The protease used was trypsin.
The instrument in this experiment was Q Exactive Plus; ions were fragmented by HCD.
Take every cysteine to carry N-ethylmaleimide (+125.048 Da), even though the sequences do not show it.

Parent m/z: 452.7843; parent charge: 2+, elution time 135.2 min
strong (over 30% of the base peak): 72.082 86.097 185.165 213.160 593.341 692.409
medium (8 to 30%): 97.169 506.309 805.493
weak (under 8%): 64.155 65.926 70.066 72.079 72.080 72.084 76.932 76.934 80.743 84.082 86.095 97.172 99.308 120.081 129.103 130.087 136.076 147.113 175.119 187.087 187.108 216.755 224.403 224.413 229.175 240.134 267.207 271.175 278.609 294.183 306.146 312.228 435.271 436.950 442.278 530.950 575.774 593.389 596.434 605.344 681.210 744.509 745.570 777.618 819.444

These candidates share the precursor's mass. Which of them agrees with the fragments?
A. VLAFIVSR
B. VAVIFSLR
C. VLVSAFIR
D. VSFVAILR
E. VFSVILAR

The answer is C, VLVSAFIR.

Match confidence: 0.99
What each peak is: y1 (175.119), y3 (435.271), y4 (506.309), y5 (593.341), y6 (692.409), y7 (805.493), b2 (213.160), b3 (312.228), y2-NH3 (271.175), a1 (72.080), a2 (185.165), int. VS (187.108), int. SAF (306.146), immonium V (72.082), immonium L/I (86.097), immonium F (120.081)